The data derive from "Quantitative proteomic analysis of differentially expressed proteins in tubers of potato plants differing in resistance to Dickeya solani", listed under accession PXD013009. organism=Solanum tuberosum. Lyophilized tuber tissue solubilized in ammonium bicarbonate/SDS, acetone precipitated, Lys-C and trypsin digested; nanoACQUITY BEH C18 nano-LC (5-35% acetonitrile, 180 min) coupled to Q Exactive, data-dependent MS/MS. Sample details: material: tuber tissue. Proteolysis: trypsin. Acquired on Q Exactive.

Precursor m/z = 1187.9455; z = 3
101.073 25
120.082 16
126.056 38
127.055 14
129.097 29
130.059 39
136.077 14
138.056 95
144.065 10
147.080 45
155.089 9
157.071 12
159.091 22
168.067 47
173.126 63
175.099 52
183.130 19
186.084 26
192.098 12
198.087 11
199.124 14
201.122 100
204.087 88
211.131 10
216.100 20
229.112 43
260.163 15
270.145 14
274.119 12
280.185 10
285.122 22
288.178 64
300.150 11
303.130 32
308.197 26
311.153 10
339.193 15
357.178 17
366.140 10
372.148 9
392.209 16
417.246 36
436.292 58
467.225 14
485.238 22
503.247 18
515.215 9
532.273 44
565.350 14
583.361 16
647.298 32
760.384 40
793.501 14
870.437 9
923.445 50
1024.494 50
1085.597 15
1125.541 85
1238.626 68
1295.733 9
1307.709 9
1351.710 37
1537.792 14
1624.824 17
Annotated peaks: y3 at 417.25 | y4 at 532.27 | y5 at 647.30 | y6 at 760.38 | y7 at 923.45 | y8 at 1024.49 | y9 at 1125.54 | y10 at 1238.63 | y11 at 1351.71 | y12 at 1537.79 | y13 at 1624.82 | b2 at 201.12 | b5 at 503.25 | b10 at 1085.60 | b12 at 1295.73 | b3-H2O at 270.15 | b4-H2O at 357.18 | b5-H2O at 485.24 | a2 at 173.13 | a3 at 260.16 | SQ-H2O internal at 198.09 | SQ internal at 216.10 | SW internal at 274.12 | SSQ-H2O internal at 285.12 | SSQ internal at 303.13 | PPI internal at 308.20 | PPIK internal at 436.29 | PPIKF internal at 583.36 | imm(F) at 120.08 | imm(Y) at 136.08 | imm(W) at 159.09
Best candidate: SISSQPPIKFPITNNNAQSWLLTTYLDDELR
Certainty: near certain, 99%
Other contenders: none
Calculated monoisotopic mass: 3560.8151 Da | Mass error: -0.1 ppm | Order taken from the database: S1-I2, S3-Q5, P6-F10, P11-I12, T13-Q18, E29-R31